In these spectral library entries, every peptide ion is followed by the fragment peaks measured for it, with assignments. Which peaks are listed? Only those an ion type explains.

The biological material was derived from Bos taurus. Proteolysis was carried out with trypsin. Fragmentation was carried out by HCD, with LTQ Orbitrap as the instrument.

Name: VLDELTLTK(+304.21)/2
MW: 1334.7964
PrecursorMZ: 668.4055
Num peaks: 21
185.165 675 a2
197.128 184 LT-H2O internal
201.124 120 LD-CO internal
213.160 357 b2
215.140 139 LT internal
217.082 91 DE-CO internal
229.118 202 LD internal
243.134 88 EL internal
245.077 498 DE internal
305.211 143 intact tag
328.187 451 b3
358.161 601 LDE internal
429.236 127 a4
451.315 715 y1
457.229 238 b4
471.245 111 LDEL internal
552.364 999 y2
665.447 521 y3
766.495 808 y4
879.587 193 y5
1123.648 164 y7
Probability correct: 99%